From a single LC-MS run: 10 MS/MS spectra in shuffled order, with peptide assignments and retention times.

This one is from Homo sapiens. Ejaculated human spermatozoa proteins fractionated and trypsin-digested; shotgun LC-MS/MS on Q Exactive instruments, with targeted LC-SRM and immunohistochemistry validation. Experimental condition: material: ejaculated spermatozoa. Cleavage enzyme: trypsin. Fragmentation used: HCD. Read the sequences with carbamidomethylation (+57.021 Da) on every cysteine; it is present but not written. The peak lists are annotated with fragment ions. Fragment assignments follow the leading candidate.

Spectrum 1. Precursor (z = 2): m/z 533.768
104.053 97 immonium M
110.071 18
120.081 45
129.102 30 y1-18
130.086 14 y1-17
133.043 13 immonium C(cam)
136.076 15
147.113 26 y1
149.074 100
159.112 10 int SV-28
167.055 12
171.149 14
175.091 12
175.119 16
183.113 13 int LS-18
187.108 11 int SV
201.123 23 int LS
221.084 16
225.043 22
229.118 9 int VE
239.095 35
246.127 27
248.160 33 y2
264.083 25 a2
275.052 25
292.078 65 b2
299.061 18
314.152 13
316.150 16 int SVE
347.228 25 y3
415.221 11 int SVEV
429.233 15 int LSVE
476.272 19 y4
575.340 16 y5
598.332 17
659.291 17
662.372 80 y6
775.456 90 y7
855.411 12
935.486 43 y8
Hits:
1. MCLSVEVTK | secure, 99%
RT (min): 196.6

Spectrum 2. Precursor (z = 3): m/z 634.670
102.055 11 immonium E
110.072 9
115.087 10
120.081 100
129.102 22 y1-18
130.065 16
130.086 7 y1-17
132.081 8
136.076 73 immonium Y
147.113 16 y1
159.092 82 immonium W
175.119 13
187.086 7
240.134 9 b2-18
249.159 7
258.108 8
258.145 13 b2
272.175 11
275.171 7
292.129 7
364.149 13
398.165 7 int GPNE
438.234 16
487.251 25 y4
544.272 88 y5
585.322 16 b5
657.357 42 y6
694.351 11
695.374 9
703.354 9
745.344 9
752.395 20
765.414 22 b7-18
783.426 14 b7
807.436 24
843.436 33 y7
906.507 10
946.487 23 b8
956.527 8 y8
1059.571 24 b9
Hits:
1. KEIVDPTYLWIGPNEK | secure, 99%
RT (min): 315.1

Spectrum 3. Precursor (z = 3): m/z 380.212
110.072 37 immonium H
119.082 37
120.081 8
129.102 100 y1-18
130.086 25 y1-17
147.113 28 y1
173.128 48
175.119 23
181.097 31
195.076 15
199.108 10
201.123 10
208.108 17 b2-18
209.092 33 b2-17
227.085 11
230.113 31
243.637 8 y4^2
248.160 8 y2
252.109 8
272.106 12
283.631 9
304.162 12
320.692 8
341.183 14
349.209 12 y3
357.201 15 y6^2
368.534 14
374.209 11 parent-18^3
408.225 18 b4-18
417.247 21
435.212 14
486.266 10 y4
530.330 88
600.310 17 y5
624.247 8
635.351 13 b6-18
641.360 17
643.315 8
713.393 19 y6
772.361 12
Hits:
1. QPSLLNHTTK | secure, 99%
RT (min): 86.9

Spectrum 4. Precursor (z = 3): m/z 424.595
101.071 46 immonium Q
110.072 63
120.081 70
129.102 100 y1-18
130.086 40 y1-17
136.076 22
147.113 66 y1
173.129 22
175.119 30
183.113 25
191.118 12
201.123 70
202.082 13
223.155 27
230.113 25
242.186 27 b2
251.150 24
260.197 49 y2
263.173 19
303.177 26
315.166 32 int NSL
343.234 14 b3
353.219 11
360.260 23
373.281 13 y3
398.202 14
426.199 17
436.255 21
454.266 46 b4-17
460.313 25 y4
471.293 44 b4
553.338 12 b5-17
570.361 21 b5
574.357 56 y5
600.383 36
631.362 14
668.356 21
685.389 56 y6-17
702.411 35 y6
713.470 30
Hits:
1. KLTQVQNSLLK | secure, 99%
RT (min): 158.8

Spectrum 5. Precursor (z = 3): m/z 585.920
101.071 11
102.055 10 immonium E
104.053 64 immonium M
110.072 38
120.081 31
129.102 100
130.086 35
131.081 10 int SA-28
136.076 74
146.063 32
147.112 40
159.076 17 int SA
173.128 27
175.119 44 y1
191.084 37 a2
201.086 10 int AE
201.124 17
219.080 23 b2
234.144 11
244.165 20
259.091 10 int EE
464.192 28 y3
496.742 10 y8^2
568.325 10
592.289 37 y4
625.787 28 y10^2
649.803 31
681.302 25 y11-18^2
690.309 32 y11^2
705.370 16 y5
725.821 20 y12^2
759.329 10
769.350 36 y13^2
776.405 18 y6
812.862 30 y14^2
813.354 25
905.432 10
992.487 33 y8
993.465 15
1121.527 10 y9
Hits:
1. MSSAEEESEAIKCER | secure, 99%
RT (min): 118.3

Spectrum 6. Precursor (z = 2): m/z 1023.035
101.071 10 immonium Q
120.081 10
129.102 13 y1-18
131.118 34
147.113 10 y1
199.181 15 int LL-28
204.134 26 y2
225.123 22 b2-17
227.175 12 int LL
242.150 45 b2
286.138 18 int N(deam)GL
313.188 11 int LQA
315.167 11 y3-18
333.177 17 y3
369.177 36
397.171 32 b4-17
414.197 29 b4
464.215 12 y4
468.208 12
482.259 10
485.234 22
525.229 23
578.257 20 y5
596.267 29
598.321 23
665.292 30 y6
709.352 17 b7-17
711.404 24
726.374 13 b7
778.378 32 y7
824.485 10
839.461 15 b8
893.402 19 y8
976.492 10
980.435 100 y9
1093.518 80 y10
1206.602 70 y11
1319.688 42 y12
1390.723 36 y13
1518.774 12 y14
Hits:
1. LQN(deam)GLQALLISDLSNMEGK | secure, 99%
RT (min): 411.8

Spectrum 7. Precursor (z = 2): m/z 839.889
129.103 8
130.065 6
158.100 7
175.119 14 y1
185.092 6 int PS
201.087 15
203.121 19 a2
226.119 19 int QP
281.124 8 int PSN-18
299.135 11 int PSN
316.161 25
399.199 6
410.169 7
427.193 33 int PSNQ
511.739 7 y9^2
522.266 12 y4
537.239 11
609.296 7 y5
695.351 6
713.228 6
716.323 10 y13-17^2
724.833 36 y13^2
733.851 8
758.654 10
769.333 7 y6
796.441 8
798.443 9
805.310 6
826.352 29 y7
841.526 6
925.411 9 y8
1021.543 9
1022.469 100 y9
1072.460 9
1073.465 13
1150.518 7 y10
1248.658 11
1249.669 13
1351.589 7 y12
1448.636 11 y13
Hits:
1. MVPSNQPVGCSPSYR | secure, 99%
RT (min): 145.4

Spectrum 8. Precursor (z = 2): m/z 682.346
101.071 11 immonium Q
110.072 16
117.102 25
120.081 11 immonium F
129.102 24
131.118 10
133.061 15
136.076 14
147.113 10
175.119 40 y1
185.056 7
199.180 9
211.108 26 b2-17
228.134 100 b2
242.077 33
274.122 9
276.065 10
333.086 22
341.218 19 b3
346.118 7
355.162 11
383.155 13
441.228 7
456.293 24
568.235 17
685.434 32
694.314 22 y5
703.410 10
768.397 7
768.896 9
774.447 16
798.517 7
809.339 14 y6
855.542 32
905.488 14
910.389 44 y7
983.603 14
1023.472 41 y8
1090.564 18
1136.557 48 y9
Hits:
1. VQILTDEQFDR | secure, 99%
Likely interfering peptide: LCGQMATVLSGAR/2 at m/z 682.35, with 274.12 (b2), 703.41 (y7), 774.45 (y8), 905.49 (y9), 1090.56 (y11)
RT (min): 228.2

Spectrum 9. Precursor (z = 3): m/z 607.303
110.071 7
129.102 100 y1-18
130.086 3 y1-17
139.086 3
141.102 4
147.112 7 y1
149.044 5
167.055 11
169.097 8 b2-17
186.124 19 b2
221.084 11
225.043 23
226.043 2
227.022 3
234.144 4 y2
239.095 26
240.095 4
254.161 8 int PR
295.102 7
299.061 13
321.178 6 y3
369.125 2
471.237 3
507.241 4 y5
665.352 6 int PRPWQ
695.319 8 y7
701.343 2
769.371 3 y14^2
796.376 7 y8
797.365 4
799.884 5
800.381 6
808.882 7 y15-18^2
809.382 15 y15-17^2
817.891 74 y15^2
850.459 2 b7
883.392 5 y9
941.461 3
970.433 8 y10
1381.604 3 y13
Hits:
1. GKPRPWQSSTSTGESSK | secure, 99%
RT (min): 57.0

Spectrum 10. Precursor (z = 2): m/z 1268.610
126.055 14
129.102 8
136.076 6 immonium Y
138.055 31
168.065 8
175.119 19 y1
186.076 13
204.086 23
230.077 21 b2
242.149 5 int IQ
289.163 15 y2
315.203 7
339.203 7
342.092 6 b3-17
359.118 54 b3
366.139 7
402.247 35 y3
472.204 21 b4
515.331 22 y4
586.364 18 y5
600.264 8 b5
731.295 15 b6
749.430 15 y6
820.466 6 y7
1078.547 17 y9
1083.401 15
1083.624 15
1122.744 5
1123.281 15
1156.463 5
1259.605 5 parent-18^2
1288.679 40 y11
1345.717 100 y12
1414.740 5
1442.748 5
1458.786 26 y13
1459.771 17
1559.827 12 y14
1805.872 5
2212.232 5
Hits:
1. DNEIQMDMTLGPIEEAYAILNR | secure, 99%
RT (min): 449.5